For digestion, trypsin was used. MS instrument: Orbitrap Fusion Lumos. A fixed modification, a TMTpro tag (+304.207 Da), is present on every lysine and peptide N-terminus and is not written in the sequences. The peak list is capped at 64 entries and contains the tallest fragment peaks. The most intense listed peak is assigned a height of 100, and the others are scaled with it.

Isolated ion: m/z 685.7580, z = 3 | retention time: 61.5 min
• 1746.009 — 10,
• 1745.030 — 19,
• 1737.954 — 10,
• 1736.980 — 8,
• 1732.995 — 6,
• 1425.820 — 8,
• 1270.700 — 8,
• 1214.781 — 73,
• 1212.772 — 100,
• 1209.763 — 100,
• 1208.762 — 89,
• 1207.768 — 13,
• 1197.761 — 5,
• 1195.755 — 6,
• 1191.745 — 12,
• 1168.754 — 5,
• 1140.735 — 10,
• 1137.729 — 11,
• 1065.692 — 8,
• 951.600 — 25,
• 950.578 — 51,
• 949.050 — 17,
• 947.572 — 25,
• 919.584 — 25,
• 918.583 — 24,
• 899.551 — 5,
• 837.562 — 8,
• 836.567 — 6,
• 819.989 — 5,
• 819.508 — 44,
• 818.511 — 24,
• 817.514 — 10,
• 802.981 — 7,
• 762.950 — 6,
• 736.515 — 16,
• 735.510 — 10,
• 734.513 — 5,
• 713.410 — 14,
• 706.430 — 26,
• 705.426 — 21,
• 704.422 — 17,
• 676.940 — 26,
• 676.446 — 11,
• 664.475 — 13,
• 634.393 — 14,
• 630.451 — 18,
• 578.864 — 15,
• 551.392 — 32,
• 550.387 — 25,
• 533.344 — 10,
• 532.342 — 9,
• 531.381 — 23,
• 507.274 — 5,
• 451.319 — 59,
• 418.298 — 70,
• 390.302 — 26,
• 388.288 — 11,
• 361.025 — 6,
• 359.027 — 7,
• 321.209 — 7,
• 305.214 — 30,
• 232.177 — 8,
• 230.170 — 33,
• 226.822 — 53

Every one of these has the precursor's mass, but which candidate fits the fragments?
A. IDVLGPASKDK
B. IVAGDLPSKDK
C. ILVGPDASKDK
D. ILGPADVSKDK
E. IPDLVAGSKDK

ILVGPDASKDK, choice C.

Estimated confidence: probable
Fragment annotation: 418.298 = b1; 451.319 = y1; 305.214 = cleaved tag; 390.302 = a1; 531.381 = b2; 630.451 = b3; 578.864 = y5++; 713.410 = y8++; 1425.820 = y8; 802.981 = b10++; 762.950 = y9++; 899.551 = b6